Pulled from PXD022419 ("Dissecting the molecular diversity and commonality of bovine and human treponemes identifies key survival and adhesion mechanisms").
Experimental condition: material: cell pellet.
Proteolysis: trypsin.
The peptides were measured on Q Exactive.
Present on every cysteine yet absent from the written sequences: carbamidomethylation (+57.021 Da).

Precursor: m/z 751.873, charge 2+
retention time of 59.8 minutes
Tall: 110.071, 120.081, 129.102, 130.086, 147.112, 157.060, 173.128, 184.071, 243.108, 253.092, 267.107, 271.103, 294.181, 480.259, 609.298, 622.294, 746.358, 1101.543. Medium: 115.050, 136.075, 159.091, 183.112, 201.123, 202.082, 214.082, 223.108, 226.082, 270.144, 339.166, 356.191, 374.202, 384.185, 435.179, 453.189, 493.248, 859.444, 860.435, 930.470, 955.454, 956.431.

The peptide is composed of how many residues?
Its length is 14 residues.

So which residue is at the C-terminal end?
Lysine [K].

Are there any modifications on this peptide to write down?
No.

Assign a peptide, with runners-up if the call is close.
#1 GGSSLGNAIHEWFK (firm, 99%)

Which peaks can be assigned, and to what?
746.358,y5
1101.543,y9
129.102,y1-H2O
147.112,y1
271.103,b4-H2O
110.071,imm(H)
294.181,y2
130.086,y1-NH3
609.298,y4
480.259,y3
267.107,int. HE
243.108,int. GNA
120.081,imm(F)
184.071,b3-H2O
173.128,int. SL-CO
183.112,int. SL-H2O
453.189,int. HEW
202.082,b3
115.050,b2
159.091,imm(W)
356.191,int. LGNA
201.123,int. SL
435.179,int. HEW-H2O
930.470,y7
384.185,b5-H2O
859.444,y6

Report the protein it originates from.
Phosphoribosyltransferase domain-containing protein (HMPREF9195_02090, A0AA87TE91, Treponema medium), residues 38 to 51.

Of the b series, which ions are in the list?
b2 and b3.